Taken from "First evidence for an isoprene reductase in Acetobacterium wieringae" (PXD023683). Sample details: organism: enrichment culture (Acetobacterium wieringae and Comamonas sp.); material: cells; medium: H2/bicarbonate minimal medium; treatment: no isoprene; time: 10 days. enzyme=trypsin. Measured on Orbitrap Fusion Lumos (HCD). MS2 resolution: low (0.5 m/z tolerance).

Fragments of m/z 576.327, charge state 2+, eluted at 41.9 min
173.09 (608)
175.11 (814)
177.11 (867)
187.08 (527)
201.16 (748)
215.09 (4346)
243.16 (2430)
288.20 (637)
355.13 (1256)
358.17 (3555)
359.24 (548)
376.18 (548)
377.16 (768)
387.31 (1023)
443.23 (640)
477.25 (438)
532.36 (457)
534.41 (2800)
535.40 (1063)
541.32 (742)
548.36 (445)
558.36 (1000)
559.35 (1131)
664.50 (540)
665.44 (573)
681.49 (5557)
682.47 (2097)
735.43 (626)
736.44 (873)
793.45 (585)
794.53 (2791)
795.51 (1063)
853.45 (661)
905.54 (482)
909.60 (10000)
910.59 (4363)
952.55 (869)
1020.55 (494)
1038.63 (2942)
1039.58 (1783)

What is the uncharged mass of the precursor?
First m/z − 1.00728, then × 2: 1150.639 Da.

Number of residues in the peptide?
9 residues in total.

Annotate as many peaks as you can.
y1 +R 175.11
y2 +I 288.20
y3 +V 387.31
y4 +F 534.41
y5 +F 681.49
y6 +L 794.53
y7 +D 909.60
y8 +E 1038.63
b2 +LE 243.16
b3 +D 358.17
y5-NH3 664.50
y8-H2O 1020.55
a2 215.09
a4 443.23
b3 13C 359.24
y4 13C 535.40
y5 13C 682.47
y6 13C 795.51
y7 13C 910.59
y8 13C 1039.58

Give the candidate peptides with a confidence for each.
LEDLFFVIR
Match probability: 0.99

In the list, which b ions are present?
b2 and b3.

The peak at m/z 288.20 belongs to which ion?
The signal at m/z 288.20 is annotated y2: the last 2 residues (IR), charge 1+.